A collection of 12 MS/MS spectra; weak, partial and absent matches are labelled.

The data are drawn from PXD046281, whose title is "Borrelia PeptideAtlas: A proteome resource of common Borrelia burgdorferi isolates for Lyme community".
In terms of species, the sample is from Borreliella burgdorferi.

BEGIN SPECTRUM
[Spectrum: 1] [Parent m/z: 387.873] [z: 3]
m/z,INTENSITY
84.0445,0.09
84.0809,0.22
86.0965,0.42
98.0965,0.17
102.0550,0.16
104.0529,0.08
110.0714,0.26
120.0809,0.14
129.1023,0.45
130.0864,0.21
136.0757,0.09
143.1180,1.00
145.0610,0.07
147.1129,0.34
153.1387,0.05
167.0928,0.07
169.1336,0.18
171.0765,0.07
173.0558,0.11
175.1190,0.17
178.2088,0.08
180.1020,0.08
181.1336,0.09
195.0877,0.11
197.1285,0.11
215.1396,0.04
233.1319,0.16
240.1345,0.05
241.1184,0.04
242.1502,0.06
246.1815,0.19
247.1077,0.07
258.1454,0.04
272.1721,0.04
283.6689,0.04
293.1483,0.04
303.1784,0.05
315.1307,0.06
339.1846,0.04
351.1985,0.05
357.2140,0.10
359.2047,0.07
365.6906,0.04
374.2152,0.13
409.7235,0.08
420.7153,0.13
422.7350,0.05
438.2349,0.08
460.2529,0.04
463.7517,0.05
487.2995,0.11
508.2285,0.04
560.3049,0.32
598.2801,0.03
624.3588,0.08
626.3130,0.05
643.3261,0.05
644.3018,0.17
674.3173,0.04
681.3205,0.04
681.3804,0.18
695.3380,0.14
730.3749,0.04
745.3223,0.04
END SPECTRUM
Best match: (+42.01)-EIGHGHLAQR with an M+2 precursor (confident, 99%)
Share of listed intensity explained: 23%; Stretches of unproven order: E1-I2
Assignments:
84.0445  immonium E-H2O
86.0965  immonium L/I
102.0550  immonium E
110.0714  immonium H
175.1190  y1
303.1784  y2
374.2152  y3
409.7235  y7 2+
438.2349  y8 2+
487.2995  y4
624.3588  y5
681.3804  y6

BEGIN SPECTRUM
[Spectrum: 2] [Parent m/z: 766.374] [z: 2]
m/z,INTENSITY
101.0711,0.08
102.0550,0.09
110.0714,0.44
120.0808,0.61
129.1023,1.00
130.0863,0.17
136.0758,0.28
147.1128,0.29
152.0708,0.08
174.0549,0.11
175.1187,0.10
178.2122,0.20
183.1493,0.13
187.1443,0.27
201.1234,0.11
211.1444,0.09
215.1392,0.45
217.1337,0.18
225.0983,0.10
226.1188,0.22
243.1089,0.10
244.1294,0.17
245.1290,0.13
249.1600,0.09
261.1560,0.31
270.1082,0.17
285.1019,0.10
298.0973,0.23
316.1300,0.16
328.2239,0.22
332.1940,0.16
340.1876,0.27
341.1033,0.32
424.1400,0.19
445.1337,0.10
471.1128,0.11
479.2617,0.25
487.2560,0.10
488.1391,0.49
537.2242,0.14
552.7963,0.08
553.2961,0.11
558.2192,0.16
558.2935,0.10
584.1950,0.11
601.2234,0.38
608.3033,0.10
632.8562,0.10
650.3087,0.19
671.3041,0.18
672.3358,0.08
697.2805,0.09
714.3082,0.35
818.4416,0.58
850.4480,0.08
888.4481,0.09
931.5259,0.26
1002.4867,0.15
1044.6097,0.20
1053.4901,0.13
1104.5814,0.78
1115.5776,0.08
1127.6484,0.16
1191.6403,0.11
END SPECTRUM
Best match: (+42.01)-C(+57.02)HM(+15.99)ILPIEFANK with an M+1 precursor (confident, 99%)
Share of listed intensity explained: 41%; Stretches of unproven order: C1-H2, P6-I7
Assignments:
102.0550  immonium E
110.0714  immonium H
120.0808  immonium F
129.1023  y1-H2O
130.0863  y1-NH3
147.1128  y1
244.1294  y2-NH3
261.1560  y2
332.1940  y3
340.1876  PIE internal
479.2617  y4
487.2560  PIEF internal
558.2935  PIEFA internal
608.3033  y5
672.3358  PIEFAN internal
818.4416  y7
931.5259  y8
1044.6097  y9
1127.6484  y10-CH4SO
1191.6403  y10

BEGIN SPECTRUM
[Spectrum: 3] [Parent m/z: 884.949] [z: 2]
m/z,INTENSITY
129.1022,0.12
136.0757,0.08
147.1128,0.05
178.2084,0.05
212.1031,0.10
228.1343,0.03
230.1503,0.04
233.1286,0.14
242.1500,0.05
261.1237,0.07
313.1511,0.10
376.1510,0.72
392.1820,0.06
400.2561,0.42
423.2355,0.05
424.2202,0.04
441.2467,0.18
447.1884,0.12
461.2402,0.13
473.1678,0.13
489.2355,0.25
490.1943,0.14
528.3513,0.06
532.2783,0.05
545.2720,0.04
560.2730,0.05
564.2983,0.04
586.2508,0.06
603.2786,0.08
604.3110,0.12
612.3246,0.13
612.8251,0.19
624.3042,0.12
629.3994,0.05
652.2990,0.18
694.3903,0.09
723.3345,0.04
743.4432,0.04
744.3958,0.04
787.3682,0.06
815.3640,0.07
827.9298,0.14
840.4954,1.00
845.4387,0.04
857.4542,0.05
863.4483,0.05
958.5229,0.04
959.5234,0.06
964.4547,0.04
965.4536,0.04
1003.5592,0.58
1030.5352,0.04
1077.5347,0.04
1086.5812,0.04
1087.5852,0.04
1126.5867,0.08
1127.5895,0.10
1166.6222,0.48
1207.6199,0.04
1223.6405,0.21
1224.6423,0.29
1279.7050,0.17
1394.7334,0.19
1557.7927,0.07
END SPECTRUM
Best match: (+42.01)-APYDLYYPNTKPGVK with an M+1 precursor (confident, 99%)
Share of listed intensity explained: 60%; Stretches of unproven order: P12-V14
Assignments:
129.1022  y1-H2O
136.0757  immonium Y
147.1128  y1
313.1511  PNT internal
376.1510  PYD internal
392.1820  YDL internal
400.2561  y4
441.2467  PNTK internal
489.2355  PYDL internal
528.3513  y5
629.3994  y6
652.2990  PYDLY internal
743.4432  y7
815.3640  PYDLYY internal
827.9298  y14 2+
840.4954  y8
1003.5592  y9
1166.6222  y10
1279.7050  y11
1394.7334  y12
1557.7927  y13

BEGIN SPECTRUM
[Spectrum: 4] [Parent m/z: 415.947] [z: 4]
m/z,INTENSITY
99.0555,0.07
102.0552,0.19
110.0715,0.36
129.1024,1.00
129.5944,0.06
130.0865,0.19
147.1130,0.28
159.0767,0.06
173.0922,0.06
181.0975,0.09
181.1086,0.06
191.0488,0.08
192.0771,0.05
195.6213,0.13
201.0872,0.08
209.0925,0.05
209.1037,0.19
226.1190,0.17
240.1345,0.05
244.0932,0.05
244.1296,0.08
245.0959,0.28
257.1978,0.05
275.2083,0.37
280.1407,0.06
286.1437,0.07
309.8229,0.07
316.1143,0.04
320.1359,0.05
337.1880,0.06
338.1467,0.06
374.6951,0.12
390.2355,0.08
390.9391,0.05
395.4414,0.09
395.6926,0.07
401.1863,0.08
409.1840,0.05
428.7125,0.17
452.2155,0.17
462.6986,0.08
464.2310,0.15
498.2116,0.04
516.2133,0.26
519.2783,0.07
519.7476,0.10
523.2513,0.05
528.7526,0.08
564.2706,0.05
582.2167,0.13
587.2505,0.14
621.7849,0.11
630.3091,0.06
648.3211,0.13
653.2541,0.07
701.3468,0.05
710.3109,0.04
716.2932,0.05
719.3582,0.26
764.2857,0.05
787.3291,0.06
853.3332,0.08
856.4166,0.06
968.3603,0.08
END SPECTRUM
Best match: (+42.01)-M(+15.99)VKDAEAHAEEDKK with an M+2 precursor (confident, 99%)
Share of listed intensity explained: 64%; Stretches of unproven order: M1-K3
Assignments:
102.0552  immonium E
110.0715  immonium H
129.1024  y1-H2O
129.5944  y2-NH3 2+
130.0865  y1-NH3
147.1130  y1
173.0922  AE-CO internal
181.1086  AH-CO internal
195.6213  y3 2+
201.0872  AE internal
209.1037  AH internal
244.1296  KD internal
257.1978  y2-H2O
275.2083  y2
280.1407  AHA internal
286.1437  y7 3+
309.8229  y8 3+
316.1143  DAE internal
320.1359  EAH-H2O internal
338.1467  EAH internal
390.2355  y3
409.1840  AEAH internal
428.7125  y7 2+
464.2310  y8 2+
519.2783  y4
519.7476  y9-H2O 2+
528.7526  y9 2+
564.2706  y10 2+
621.7849  y11 2+
630.3091  y5-H2O
648.3211  y5
701.3468  y6-H2O
719.3582  y6
856.4166  y7

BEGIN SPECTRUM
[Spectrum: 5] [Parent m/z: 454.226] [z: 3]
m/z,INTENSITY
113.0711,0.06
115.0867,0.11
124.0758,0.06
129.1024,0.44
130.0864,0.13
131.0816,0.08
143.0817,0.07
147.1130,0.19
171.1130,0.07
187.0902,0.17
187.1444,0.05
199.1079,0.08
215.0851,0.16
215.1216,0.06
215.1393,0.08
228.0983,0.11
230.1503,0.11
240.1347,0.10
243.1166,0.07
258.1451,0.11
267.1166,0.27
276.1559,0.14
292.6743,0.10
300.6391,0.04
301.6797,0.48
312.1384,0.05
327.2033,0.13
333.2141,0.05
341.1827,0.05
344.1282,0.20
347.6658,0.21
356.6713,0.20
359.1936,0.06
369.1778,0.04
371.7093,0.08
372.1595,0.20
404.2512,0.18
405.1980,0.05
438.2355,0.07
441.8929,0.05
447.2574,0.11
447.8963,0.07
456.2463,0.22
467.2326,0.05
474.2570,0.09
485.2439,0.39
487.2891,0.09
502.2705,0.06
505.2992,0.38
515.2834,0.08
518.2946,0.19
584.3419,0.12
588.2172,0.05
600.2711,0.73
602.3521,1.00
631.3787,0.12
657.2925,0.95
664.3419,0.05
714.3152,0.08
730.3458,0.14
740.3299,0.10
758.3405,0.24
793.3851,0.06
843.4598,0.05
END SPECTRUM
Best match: no peptide assigned

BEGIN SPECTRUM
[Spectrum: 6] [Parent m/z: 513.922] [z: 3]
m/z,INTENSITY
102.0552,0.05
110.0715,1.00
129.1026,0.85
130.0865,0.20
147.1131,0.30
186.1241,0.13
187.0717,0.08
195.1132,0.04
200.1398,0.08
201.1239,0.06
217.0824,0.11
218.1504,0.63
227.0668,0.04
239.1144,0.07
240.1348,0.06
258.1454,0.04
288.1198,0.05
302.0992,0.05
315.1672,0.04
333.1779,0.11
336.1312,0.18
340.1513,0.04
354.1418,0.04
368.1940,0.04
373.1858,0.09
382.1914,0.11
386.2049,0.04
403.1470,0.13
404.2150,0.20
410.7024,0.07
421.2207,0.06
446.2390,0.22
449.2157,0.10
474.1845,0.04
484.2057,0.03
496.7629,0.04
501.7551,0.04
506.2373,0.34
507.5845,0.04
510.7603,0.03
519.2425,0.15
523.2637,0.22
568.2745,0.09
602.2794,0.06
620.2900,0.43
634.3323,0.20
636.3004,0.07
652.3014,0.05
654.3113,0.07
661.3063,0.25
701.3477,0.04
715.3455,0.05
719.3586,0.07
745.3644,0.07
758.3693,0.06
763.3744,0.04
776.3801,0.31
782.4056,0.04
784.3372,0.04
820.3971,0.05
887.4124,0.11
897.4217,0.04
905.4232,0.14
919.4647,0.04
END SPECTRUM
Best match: unidentified

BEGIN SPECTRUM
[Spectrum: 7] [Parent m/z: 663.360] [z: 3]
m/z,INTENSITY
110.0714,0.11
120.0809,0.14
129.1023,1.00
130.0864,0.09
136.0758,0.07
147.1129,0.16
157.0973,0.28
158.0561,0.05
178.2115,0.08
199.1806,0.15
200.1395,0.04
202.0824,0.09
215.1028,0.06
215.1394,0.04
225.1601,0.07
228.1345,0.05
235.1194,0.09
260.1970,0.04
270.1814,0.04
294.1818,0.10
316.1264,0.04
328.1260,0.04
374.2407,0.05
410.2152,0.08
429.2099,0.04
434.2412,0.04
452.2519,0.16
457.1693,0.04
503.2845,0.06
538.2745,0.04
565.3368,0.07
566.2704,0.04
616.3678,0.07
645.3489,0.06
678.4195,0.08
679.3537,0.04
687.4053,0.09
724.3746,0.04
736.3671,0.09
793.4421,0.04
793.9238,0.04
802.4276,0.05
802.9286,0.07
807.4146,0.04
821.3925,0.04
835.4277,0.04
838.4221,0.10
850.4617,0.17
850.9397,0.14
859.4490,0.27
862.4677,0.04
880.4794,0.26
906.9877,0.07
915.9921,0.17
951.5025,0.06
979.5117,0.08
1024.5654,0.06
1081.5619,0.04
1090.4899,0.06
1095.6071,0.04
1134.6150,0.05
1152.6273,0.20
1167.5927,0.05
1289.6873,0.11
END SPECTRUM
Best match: no peptide assigned

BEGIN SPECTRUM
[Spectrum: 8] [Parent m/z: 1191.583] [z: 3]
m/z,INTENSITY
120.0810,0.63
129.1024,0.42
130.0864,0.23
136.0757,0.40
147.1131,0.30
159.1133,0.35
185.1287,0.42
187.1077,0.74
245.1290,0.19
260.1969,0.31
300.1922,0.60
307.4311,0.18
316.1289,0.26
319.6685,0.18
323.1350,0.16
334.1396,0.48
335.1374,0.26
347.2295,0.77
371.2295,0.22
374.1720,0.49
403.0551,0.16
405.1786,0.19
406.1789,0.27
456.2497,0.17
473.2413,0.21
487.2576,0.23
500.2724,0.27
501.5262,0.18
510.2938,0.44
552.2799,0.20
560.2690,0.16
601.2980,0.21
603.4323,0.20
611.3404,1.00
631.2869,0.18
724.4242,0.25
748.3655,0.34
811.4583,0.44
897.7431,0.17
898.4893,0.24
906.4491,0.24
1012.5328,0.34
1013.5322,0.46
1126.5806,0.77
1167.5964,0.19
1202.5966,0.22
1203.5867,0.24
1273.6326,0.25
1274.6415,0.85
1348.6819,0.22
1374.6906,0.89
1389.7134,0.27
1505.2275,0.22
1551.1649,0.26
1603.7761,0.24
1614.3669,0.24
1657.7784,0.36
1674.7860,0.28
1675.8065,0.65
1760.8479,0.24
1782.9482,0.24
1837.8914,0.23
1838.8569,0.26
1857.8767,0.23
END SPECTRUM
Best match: SVIAETPFELN(+0.98)FGLSGAYGNETFNNSSITYSLK with an M+1 precursor (leaning, 80%); SVIAETPFELN(+0.98)FGLSGAYGN(+0.98)ETFNNSSITYSLK (doubtful, 5%)
Assignments (top candidate):
120.0810  immonium F
129.1024  y1-H2O
130.0864  y1-NH3
136.0757  immonium Y
147.1131  y1
159.1133  a2
185.1287  IA internal
187.1077  b2
245.1290  PF internal
260.1969  y2
300.1922  b3
316.1289  NNS internal
335.1374  YGN internal
347.2295  y3
371.2295  b4
374.1720  PFE internal
406.1789  AYGN internal
487.2576  PFEL internal
500.2724  b5
510.2938  y4
611.3404  y5
724.4242  y6
811.4583  y7
898.4893  y8
1012.5328  y9
1013.5322  y9 13C
1126.5806  y10
1202.5966  b11
1203.5867  b11 13C
1374.6906  y12
1657.7784  y15-NH3
1674.7860  y15
1675.8065  y15 13C

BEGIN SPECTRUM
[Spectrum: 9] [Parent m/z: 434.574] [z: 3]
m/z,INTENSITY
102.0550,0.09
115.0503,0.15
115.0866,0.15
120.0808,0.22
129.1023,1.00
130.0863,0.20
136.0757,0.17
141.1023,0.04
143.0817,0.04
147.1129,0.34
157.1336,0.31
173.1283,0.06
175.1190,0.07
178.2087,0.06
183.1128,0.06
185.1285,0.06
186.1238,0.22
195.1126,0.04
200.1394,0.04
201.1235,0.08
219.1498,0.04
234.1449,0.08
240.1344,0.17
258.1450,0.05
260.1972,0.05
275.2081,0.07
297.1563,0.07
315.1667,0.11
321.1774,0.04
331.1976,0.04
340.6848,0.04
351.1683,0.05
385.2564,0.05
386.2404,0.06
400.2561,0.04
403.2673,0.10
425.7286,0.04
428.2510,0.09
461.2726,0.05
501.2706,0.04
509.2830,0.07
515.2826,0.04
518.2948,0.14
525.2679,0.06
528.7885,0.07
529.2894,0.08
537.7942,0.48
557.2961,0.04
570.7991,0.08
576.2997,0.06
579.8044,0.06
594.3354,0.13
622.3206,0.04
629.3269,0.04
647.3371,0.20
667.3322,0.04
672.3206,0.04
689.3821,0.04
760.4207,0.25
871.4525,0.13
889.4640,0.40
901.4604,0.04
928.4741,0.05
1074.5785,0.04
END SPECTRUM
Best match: (+42.01)-AIGKELEDQKK with an M+1 precursor (fairly confident, 90%)
Share of listed intensity explained: 64%; Stretches of unproven order: none
Assignments:
102.0550  immonium E
129.1023  y1-H2O
130.0863  y1-NH3
147.1129  y1
186.1238  GK internal
240.1344  KE-H2O internal
258.1450  KE internal
275.2081  y2
315.1667  y5-H2O 2+
385.2564  y3-H2O
386.2404  y3-NH3
403.2673  y3
428.2510  IGKE internal
501.2706  y4-NH3
509.2830  y8 2+
518.2948  y4
528.7885  y9-H2O 2+
529.2894  y9-H2O 2+ 13C
537.7942  y9 2+
594.3354  y10 2+
629.3269  y5-H2O
647.3371  y5
760.4207  y6
871.4525  y7-H2O
889.4640  y7
1074.5785  y9

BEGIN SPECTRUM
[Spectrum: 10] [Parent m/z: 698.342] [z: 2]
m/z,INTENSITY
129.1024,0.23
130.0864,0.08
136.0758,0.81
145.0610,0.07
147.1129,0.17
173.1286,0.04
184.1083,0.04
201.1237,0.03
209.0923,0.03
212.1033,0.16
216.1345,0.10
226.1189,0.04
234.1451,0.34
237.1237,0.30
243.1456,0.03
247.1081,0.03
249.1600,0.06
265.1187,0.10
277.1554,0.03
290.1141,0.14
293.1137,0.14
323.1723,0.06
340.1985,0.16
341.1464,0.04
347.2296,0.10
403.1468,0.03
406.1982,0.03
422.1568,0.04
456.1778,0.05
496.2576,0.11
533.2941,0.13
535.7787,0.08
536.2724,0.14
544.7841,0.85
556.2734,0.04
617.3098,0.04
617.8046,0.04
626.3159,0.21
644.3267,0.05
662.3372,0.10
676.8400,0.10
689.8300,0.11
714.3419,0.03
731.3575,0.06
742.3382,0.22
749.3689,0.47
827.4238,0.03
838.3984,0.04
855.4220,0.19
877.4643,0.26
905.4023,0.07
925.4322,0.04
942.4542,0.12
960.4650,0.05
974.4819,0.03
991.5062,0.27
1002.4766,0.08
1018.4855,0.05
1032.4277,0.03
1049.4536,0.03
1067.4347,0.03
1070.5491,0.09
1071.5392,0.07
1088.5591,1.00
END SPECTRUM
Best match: (+42.01)-TYPNKSEGELSK with an M+1 precursor (confident, 99%)
Share of listed intensity explained: 73%; Stretches of unproven order: G8-E9
Assignments:
129.1024  y1-H2O
130.0864  y1-NH3
136.0758  immonium Y
147.1129  y1
173.1286  LS-CO internal
184.1083  PN-CO internal
201.1237  LS internal
212.1033  PN internal
216.1345  y2-H2O
234.1451  y2
243.1456  NK internal
340.1985  PNK internal
347.2296  y3
403.1468  SEGE internal
496.2576  y9 2+
533.2941  y5
535.7787  y10-H2O 2+
536.2724  y10-NH3 2+
544.7841  y10 2+
556.2734  PNKSE internal
617.3098  y11-H2O 2+
617.8046  y11-NH3 2+
626.3159  y11 2+
644.3267  y6-H2O
662.3372  y6
731.3575  y7-H2O
749.3689  y7
877.4643  y8
974.4819  y9-NH3
991.5062  y9
1070.5491  y10-H2O
1071.5392  y10-NH3
1088.5591  y10

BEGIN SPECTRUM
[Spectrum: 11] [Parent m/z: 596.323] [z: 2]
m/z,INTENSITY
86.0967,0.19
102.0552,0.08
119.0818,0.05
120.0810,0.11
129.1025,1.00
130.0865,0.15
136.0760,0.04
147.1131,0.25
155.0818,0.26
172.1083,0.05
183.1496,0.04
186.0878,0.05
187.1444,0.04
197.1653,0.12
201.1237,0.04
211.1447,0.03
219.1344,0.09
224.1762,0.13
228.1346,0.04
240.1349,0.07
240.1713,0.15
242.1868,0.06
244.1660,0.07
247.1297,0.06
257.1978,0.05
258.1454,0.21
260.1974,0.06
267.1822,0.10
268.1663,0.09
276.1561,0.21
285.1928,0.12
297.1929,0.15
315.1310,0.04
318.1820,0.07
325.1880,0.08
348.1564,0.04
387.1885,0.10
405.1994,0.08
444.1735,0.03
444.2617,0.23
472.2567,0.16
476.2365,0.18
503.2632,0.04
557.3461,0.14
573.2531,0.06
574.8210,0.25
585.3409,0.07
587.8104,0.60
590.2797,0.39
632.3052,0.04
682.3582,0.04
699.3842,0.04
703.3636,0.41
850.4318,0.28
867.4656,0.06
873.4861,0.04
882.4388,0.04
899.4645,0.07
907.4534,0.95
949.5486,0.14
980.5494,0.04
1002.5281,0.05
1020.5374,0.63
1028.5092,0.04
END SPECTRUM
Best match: unknown

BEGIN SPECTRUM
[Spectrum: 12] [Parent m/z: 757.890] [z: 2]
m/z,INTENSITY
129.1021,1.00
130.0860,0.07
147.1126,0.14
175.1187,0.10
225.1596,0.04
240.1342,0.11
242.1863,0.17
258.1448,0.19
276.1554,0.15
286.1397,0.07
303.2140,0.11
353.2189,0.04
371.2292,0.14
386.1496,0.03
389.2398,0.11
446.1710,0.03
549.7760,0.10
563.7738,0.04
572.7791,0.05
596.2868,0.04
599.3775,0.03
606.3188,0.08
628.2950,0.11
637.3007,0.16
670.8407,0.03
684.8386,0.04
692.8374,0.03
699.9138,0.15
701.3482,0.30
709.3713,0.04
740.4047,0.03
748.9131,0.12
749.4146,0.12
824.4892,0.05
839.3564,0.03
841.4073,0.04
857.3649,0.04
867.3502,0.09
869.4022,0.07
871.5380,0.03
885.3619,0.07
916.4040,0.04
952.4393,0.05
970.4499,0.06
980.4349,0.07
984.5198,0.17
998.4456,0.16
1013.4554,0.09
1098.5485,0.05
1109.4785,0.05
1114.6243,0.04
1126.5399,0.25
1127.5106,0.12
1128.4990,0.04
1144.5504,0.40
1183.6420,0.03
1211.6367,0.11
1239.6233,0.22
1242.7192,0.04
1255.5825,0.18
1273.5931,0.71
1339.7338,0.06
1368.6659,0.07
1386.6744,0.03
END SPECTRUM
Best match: KELEDYYN(+0.98)AKIK (confident, 99%)
Share of listed intensity explained: 44%; Stretches of unproven order: E4-K10
Assignments:
129.1021  y1-H2O
130.0860  y1-NH3
147.1126  y1
240.1342  b2-H2O
242.1863  y2-H2O
258.1448  b2
353.2189  b3-H2O
371.2292  b3
563.7738  y9-H2O 2+
572.7791  y9 2+
628.2950  b10 2+
684.8386  b11 2+
1109.4785  b9-H2O
1126.5399  y9-H2O
1144.5504  y9
1239.6233  y10-H2O
1255.5825  b10
1368.6659  b11
1386.6744  y11